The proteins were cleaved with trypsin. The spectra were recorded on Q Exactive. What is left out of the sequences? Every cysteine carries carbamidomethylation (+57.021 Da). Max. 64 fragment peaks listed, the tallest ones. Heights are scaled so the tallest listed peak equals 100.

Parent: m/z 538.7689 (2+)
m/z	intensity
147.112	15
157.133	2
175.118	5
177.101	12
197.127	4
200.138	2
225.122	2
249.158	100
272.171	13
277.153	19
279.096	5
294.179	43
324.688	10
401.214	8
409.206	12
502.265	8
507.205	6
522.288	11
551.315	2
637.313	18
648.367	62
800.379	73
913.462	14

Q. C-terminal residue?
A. Lysine, K.

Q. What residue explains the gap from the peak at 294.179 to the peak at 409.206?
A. A difference of 115.027 is observed; it matches aspartate (D), residue mass 115.027.

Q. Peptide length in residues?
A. Length: 8 residues.

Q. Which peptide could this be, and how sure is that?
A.
#1 YLYN(+0.98)LDFK [99%]

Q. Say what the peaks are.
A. {"147.112": "y1", "249.158": "a2", "277.153": "b2", "279.096": "internal-YN(+0.98)", "294.179": "y2", "409.206": "y3", "507.205": "internal-YN(+0.98)LD", "522.288": "y4", "637.313": "y5", "800.379": "y6", "913.462": "y7"}

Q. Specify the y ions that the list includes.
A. y1, y2, y3, y4, y5, y6 and y7.

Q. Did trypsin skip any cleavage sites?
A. No site was missed.